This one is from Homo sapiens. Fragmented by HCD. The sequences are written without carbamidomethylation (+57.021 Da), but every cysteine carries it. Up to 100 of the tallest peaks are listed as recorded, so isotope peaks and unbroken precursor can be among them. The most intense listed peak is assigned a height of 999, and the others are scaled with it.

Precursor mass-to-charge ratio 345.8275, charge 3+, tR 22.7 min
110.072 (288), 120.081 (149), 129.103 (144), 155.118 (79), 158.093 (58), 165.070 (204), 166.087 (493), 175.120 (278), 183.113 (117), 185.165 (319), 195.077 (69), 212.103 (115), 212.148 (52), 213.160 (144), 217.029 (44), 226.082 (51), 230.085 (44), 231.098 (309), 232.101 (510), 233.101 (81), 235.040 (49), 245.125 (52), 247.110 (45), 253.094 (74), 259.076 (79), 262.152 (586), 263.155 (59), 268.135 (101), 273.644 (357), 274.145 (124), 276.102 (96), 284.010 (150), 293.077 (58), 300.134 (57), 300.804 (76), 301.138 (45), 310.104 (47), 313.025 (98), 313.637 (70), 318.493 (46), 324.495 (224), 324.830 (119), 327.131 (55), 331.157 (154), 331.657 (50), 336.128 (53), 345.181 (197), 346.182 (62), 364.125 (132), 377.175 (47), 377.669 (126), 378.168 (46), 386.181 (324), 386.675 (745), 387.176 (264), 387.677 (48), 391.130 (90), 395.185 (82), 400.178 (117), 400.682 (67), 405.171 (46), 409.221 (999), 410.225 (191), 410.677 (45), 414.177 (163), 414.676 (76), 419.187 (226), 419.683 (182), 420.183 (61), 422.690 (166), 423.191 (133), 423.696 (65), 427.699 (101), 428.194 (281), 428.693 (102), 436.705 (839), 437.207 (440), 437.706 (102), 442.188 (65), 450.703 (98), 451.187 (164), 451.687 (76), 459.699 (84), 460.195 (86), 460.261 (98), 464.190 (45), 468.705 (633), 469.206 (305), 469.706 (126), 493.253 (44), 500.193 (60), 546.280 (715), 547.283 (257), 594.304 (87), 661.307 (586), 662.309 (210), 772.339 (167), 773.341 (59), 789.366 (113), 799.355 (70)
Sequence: VM(+15.99)QDHFSR
Match confidence: 0.99
Modified residues: oxidation on M2
Formula: C43H66N14O14S
Theoretical neutral mass: 1034.4604 Da
Explained intensity: 60%
From protein: Clusterin (CLU, P10909)
Organism: Homo sapiens
Measured neutral mass: 1034.461 Da
Labelled peaks:
- imm. H, 110.07
- imm. F, 120.08
- y1-NH3, 158.09
- y1, 175.12
- b2-CH4SO, 183.11
- y2-NH3, 245.13
- b2, 247.11
- int(DH), 253.09
- y2, 262.15
- y2 M+1, 263.16
- y4++, 273.64
- y4++ M+1, 274.15
- int(M(+15.99)Q), 276.10
- precursor-CH4SO+++, 324.50
- precursor-CH4SO+++ M+1, 324.83
- y5++, 331.16
- y5++ M+1, 331.66
- y6-H2O++, 386.18
- y6-NH3++, 386.68
- y6-NH3++ M+1, 387.18
- y6-NH3++ M+2, 387.68
- int(M(+15.99)QD), 391.13
- y6++, 395.19
- y3, 409.22
- y3 M+1, 410.23
- y7-CH4SO++, 436.71
- y7-CH4SO++ M+1, 437.21
- y7-CH4SO++ M+2, 437.71
- y7-H2O++, 459.70
- y7-NH3++, 460.20
- y7++, 468.71
- y7++ M+1, 469.21
- y7++ M+2, 469.71
- y4, 546.28
- y4 M+1, 547.28
- y5, 661.31
- y5 M+1, 662.31
- y6-NH3, 772.34
- y6-NH3 M+1, 773.34
- y6, 789.37